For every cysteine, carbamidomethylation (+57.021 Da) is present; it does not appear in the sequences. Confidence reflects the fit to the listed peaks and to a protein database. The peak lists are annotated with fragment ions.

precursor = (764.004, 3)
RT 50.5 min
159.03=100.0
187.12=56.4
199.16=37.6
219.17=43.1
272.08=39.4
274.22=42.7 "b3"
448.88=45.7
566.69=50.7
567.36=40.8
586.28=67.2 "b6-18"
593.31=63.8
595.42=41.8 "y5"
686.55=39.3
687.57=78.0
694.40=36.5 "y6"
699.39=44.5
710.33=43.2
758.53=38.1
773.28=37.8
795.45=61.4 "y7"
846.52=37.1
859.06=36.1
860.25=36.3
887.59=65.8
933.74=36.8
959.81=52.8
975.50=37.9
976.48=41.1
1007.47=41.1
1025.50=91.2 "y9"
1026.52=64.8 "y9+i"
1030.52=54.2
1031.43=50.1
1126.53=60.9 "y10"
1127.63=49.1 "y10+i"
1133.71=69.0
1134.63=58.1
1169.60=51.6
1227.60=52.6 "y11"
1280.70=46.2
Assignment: SADGSWLWCTTDDTVYDAVK
Confidence: 0.90
Chemical formula: C100H144N24O36S
Monoisotopic mass: 2288.9896 Da
Bond coverage: 7 of 19
Neutral mass: 2288.990 Da
Residues whose order the peaks leave open: S1-D3, G4-C9, Y16-K20

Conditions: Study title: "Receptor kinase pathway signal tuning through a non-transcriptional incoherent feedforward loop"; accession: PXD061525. Sample from Arabidopsis thaliana. Sample details: treatment: CLE45 peptide; material: roots; dose: 20 nM; time: 3 h treatment; extract: anti-GFP immunoprecipitate, gel lane 15-250 kDa. The protein sample was treated with trypsin for digestion. Measurements were performed with Orbitrap Fusion as the instrument. Expect fragment mass errors of up to 0.5 m/z.